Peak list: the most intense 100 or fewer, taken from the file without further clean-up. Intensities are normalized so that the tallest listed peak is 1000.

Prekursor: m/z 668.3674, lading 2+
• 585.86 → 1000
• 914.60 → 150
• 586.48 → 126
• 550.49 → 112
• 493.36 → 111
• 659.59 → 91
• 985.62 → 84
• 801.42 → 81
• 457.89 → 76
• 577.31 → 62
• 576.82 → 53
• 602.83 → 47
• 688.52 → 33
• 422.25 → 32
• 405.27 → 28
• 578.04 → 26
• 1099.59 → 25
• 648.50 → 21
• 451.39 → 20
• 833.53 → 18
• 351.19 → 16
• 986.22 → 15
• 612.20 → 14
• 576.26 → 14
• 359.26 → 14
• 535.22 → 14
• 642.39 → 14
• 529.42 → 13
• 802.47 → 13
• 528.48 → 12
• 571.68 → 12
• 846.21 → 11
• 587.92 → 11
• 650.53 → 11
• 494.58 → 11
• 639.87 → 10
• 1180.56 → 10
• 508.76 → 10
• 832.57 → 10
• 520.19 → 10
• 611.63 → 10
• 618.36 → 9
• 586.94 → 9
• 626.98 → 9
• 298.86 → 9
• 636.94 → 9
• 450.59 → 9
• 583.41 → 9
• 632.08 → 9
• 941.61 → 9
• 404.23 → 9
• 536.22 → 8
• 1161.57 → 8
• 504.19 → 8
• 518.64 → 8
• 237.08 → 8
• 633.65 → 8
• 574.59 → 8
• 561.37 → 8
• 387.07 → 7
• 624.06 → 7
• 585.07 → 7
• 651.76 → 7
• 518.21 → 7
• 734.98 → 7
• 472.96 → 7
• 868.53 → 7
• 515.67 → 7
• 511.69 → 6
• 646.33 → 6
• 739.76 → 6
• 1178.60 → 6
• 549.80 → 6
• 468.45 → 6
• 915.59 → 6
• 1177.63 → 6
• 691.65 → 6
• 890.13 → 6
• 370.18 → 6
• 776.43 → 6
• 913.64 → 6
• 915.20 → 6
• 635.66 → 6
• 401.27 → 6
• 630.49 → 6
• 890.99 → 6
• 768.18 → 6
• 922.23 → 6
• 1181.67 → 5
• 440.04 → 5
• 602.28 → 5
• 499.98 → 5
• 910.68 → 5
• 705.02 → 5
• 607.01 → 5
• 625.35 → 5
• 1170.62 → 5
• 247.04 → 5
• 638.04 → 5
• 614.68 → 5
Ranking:
1. [TMTpro]-YGYLLANAF 99%
Mods: a TMTpro tag on the N-terminus
Chemical formula: C59[13C]7H95N11[15N]2O16
Calculated monoisotopic mass: 1334.7195 Da
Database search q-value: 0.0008
Source protein: Neuronal cell adhesion molecule (Nrcam, Q810U4)
Termini: one end was not made by the enzyme
Fragment ions: 422.25 = y4 | 648.50 = y6 | 688.52 = b3 | 801.42 = b4 | 914.60 = b5 | 985.62 = b6 | 1099.59 = b7 | 405.27 = y4-NH3 | 659.59 = precursor-H2O^2 | 802.47 = b4 M+1

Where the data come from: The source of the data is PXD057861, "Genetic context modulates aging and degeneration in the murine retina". Material from Mus musculus was analysed. Conditions of this sample: material: retina; mixed conditions: nine mouse strains at 4, 12 and 18 months, both sexes, plus pooled carrier channel. Digest: trypsin. Setup: Orbitrap Eclipse, CID. Fragments were measured at unit resolution, so match them within 0.5 m/z.